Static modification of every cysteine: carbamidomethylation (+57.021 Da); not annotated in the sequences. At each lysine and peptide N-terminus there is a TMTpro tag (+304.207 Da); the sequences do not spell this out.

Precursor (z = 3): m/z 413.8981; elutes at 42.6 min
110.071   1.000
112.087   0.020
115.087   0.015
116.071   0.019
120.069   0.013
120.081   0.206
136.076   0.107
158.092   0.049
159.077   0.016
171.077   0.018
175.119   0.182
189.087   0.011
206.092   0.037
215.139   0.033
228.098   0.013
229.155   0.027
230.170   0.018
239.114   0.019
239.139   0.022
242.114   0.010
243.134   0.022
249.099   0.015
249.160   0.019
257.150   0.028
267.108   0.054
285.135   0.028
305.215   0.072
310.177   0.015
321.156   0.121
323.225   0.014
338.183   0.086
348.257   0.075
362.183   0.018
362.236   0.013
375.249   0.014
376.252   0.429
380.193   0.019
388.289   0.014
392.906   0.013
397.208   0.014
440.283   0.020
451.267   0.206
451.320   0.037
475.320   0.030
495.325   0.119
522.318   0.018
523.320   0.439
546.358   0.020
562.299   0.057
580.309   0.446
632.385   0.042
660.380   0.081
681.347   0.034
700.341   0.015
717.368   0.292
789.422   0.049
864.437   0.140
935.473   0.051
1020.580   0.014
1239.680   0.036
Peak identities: y1 +R 175.119, y2 +Y 338.183, y3 +I 451.267, y4 +E 580.309, y5 +H 717.368, y6 +F 864.437, b1 +A 376.252, b2 +F 523.320, b3 +H 660.380, b4 +E 789.422, y1-NH3 158.092, y2-NH3 321.156, y4-H2O 562.299, y5-NH3 700.341, a1 348.257, a2 495.325, a3 632.385, parent 1239.680, internal EI-CO 215.139, internal HE-CO 239.114, internal EI 243.134, internal HE-H2O 249.099, internal HE 267.108, internal FH 285.135, internal HEI-H2O 362.183, internal HEI 380.193, immonium H 110.071, immonium R-NH3 112.087, immonium F 120.081, immonium Y 136.076, cleaved tag 305.215
Top candidate: AFHEIYR (prob. 0.99)
Theoretical neutral mass: 1238.6732 Da; Mass error: -0.6 ppm; Share of listed intensity explained: 88%; Cleavages seen: 6 of 6; Source protein: Spectrin repeat containing nuclear envelope protein 1 (Syne1, A0ABK0LEP2); Protein's organism: Rattus norvegicus; Order not shown by the fragments: none

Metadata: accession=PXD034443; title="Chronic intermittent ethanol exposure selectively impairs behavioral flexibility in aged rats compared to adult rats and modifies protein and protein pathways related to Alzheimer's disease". The origin of the sample is Rattus norvegicus. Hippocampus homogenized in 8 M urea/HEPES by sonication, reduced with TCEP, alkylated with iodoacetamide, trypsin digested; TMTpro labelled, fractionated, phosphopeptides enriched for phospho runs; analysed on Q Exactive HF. Sample conditions: material: hippocampus; time: young adult (8 weeks old at start); tmt mix: ethanol gavage and water gavage rats; fraction: 4. Protease for the digest: trypsin. Tandem mass spectra were obtained on Q Exactive HF.